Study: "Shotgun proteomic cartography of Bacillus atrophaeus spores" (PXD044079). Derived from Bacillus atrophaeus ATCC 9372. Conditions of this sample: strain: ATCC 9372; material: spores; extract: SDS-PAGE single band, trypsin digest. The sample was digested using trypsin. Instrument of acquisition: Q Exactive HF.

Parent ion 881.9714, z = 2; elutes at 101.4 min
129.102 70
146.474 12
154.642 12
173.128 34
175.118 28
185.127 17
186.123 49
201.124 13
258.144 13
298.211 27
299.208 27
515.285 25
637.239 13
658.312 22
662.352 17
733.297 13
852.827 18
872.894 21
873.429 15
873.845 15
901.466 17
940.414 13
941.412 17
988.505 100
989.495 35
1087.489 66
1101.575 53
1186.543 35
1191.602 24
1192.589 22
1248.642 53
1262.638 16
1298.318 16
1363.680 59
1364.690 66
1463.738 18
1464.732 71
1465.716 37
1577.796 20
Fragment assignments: 175.118 (y_1), 901.466 (y_8), 988.505 (y_9), 1101.575 (y_10), 1248.642 (y_11), 1363.680 (y_12), 1464.732 (y_13), 1577.796 (y_14), 186.123 (b_2), 299.208 (b_3), 515.285 (b_5), 662.352 (b_6), 173.128 (internal-LS-CO), 185.127 (internal-IA), 201.124 (internal-LS), 1364.690 (y_12+i)
Leading candidate: GKITDFLSENAEVIAR [0.99]
Modifications: none
Formula: C77H127N21O26
Theoretical neutral mass: 1761.9261 Da
Explained intensity: 54%
Cleavages seen: 8 of 15
Precursor neutral mass: 1761.928 Da